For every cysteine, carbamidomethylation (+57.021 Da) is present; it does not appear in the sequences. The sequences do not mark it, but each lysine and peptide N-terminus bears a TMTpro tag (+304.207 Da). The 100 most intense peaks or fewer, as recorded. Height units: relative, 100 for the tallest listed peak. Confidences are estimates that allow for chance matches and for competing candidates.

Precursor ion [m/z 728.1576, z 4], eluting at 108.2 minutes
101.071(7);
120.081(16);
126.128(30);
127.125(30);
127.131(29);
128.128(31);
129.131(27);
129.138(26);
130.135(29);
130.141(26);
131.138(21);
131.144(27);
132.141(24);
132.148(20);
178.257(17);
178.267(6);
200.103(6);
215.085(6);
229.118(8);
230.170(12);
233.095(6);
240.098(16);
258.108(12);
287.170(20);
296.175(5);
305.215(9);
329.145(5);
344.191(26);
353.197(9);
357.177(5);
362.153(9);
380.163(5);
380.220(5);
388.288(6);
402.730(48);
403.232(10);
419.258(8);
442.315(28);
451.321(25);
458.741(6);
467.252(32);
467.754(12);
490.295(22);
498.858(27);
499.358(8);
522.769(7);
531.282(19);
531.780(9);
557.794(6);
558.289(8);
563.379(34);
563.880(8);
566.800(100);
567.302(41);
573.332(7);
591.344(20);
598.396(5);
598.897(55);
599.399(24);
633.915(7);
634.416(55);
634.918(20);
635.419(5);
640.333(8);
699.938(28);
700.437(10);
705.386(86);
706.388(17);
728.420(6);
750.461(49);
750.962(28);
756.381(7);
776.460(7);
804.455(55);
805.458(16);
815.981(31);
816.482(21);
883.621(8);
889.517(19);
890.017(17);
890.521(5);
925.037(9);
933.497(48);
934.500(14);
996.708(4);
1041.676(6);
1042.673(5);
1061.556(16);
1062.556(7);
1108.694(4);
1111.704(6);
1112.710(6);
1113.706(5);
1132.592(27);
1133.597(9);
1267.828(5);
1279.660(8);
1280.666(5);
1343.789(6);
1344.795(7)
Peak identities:
101.071 → immonium Q
120.081 → immonium F
126.128 → tag reporter
127.125 → tag reporter
127.131 → tag reporter
128.128 → tag reporter
129.131 → tag reporter
129.138 → tag reporter
130.135 → tag reporter
130.141 → tag reporter
131.138 → tag reporter
131.144 → tag reporter
132.141 → tag reporter
132.148 → tag reporter
200.103 → int(QA)
215.085 → int(MT-H2O)
229.118 → int(VE)
233.095 → int(MT)
240.098 → int(EQ-H2O)
258.108 → int(EQ)
305.215 → cleaved tag
329.145 → int(EQA)
357.177 → int(VEQ)
362.153 → int(FMT-H2O)
380.163 → int(FMT)
419.258 → b1+
442.315 → y2++
451.321 → y1+
490.295 → b2+
498.858 → y3++
499.358 → y3++ isotope
563.379 → y4++
563.880 → y4++ isotope
573.332 → b3-H2O+
591.344 → b3+
598.897 → y5++
599.399 → y5++ isotope
634.416 → y6++
634.918 → y6++ isotope
635.419 → y6++ 2nd isotope
699.938 → y7++
700.437 → y7++ isotope
705.386 → b4+
706.388 → b4+ isotope
750.461 → y8++
750.962 → y8++ isotope
776.460 → a5+
804.455 → b5+
805.458 → b5+ isotope
815.981 → y9++
816.482 → y9++ isotope
883.621 → y2+
889.517 → y10++
890.017 → y10++ isotope
890.521 → y10++ 2nd isotope
925.037 → y11++
933.497 → b6+
934.500 → b6+ isotope
996.708 → y3+
1061.556 → b7+
1062.556 → b7+ isotope
1132.592 → b8+
1133.597 → b8+ isotope
1267.828 → y6+
1279.660 → b9+
1280.666 → b9+ isotope
Best match: NATNVEQAFMTMAAEIKK
P(correct): 0.99
Chemical formula: C109[13C]21H216N26[15N]6O37S2
Intensity explained: 73%
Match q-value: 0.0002
Organism: Mus musculus

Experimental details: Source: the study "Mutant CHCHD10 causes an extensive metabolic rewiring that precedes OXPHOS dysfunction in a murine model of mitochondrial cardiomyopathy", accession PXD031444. Species of origin: Mus musculus. Sample conditions: material: heart. Proteolysis was carried out with trypsin. Spectra were recorded on Orbitrap Fusion Lumos using HCD fragmentation.